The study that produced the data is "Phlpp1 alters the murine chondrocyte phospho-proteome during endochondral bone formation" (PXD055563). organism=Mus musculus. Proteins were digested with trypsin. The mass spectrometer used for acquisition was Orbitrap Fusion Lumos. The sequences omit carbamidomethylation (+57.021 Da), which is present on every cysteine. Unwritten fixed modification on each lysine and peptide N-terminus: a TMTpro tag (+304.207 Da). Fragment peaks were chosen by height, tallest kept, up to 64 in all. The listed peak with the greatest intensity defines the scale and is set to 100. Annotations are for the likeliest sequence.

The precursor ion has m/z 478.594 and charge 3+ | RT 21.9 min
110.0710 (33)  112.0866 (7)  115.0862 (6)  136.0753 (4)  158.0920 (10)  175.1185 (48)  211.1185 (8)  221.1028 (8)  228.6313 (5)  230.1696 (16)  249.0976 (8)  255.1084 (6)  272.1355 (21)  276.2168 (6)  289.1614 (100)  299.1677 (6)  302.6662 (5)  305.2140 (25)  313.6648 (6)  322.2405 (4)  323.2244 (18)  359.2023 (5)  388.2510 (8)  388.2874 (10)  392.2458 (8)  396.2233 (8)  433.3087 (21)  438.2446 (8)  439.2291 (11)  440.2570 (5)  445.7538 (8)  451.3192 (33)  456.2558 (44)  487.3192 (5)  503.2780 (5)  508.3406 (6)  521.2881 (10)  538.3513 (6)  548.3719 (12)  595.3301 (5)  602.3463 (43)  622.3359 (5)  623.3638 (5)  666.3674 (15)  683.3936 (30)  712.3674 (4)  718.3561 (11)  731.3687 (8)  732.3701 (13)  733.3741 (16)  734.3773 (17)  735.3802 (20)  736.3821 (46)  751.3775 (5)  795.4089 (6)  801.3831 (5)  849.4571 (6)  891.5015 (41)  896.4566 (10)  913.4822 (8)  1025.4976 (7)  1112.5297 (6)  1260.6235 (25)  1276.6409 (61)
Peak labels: y_1 +R (175.12) | y_3 +PS (359.20) | y_4 +P (456.26) | y_4(2+) (228.63) | y_6 +AR (683.39) | y_8 +TE (913.48) | b_1 +S (392.25) | b_2 +E (521.29) | b_3 +T (622.34) | b_4 +E (751.38) | y_1-NH3 (158.09) | y_4-H2O (438.24) | y_4-NH3 (439.23) | y_5-NH3 (595.33) | y_6-NH3 (666.37) | y_7-NH3 (795.41) | y_8-NH3 (896.46) | y_9-NH3 (1025.50) | b_2-H2O (503.28) | b_4-H2O (733.37) | immonium R-NH3 (112.09) | whole tag (305.21)
Best hit: SETEARPPSR
Reliability: firm, 99%
Also possible: none
Modifications: only the fixed ones | Formula: C53[13C]7H101N17[15N]2O21 | Monoisotopic mass: 1432.7595 Da | Cleavages seen: 7 of 9 | Neutral mass: 1432.760 Da | Order taken from the database: A5-R6, P8-S9